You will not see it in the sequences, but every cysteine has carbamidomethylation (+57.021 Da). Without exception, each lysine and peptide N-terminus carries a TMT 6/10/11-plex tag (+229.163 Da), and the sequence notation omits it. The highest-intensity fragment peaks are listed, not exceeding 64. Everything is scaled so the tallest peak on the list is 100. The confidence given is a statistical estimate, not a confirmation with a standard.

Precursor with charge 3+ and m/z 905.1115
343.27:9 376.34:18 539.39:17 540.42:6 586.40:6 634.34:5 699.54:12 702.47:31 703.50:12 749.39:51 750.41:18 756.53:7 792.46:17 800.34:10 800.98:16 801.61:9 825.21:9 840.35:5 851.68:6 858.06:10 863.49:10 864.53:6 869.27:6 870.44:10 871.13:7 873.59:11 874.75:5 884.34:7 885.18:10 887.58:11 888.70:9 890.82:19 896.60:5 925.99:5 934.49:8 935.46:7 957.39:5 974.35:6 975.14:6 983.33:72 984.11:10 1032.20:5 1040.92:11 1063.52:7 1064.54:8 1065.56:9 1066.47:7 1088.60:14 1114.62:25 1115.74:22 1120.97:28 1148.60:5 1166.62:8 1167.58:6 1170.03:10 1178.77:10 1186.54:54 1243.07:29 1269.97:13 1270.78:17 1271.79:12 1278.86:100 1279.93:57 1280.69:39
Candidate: LMCDNAMTYNRPDTVYYK
Chance of being right: 0.99
Elemental formula: C113[13C]8H187N27[15N]2O35S3
Mass error: +0.4 ppm
Backbone bonds with an ion: 14 of 17
From protein: Bromodomain-containing protein 9 (BRD9, Q9H8M2)
Taxon: Homo sapiens
Stretches of unproven order: Y9-N10, P12-T14
Explained peaks: 376.34 -> y1; 539.39 -> y2; 702.47 -> y3; 801.61 -> y4; 1114.62 -> y7; 1270.78 -> y8; 825.21 -> y11^2+; 890.82 -> y12^2+; 925.99 -> y13^2+; 983.33 -> y14^2+; 1040.92 -> y15^2+; 1120.97 -> y16^2+; 1186.54 -> y17^2+; 343.27 -> b1; 634.34 -> b3; 749.39 -> b4; 863.49 -> b5; 934.49 -> b6; 1065.56 -> b7; 1166.62 -> b8; 800.34 -> b11^2+; 1148.60 -> b8-H2O; 540.42 -> y2 13C; 703.50 -> y3 13C; 750.41 -> b4 13C; 864.53 -> b5 13C; 1066.47 -> b7 13C; 1115.74 -> y7 13C; 1167.58 -> b8 13C; 1271.79 -> y8 13C

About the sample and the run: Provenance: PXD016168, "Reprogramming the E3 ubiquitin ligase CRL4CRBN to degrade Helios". The sample was taken from Homo sapiens. Experimental condition: run type: fraction series; strain: Jurkat; material: cells; health: T-cell acute lymphoblastic leukemia cell line; time: 4 hours; tmt channels: vehicle (DMSO) x3, ALV1 1 µM, ALV2 1 µM; fraction: 11. Enzyme used for proteolysis: trypsin. For these measurements the instrument was Orbitrap Fusion Lumos and fragmentation was done by CID. Fragment masses are of low resolution, good to about 0.5 m/z.